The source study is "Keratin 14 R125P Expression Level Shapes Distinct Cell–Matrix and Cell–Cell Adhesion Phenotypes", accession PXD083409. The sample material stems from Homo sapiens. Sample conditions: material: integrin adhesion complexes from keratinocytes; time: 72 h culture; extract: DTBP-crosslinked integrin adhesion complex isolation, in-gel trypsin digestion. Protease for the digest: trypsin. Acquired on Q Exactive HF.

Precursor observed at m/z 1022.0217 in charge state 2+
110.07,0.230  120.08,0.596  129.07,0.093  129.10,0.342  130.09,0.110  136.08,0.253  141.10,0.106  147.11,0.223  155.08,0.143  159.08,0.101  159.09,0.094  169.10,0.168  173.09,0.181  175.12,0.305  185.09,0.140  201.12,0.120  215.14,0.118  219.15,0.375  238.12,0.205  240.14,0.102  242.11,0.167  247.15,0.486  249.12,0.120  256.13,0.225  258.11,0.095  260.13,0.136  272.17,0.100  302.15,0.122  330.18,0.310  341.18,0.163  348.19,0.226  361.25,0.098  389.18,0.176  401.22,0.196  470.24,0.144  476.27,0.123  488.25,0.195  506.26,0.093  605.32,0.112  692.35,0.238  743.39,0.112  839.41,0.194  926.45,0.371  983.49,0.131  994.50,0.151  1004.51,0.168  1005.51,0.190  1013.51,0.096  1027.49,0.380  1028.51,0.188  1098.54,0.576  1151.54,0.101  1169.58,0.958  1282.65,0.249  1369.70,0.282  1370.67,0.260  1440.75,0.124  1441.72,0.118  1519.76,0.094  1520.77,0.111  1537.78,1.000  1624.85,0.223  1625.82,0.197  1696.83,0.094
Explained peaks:
147.11  y1
361.25  y3
476.27  y4
605.32  y5
692.35  y6
839.41  y7
926.45  y8
1027.49  y9
1098.54  y10
1169.58  y11
1282.65  y12
1369.70  y13
1440.75  y14
1537.78  y15
247.15  b2
348.19  b3
506.26  b5
129.10  y1-H2O
130.09  y1-NH3
1519.76  y15-H2O
1520.77  y15-NH3
330.18  b3-H2O
401.22  b4-H2O
488.25  b5-H2O
219.15  a2
1013.51  precursor-NH3^2
141.10  int PA-CO
155.08  int TA-H2O
159.08  int AS
169.10  int PA
173.09  int TA
185.09  int SP
201.12  int SI
215.14  int TL
238.12  int ASP-H2O
242.11  int TAS-H2O
249.12  int FT
256.13  int ASP
260.13  int TAS
120.08  imm(F)
Interpretation: VFTASPASIAATSFSEDTLK
Posterior probability: 0.99
Theoretical neutral mass: 2042.0208 Da | Precursor mass error: +3.9 ppm | Bonds covered: 16 of 19 | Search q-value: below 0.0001 | Protein: Collagen alpha-1(XVII) chain (COL17A1, Q9UMD9) | Protein positions: 370-389 | Protein's organism: Homo sapiens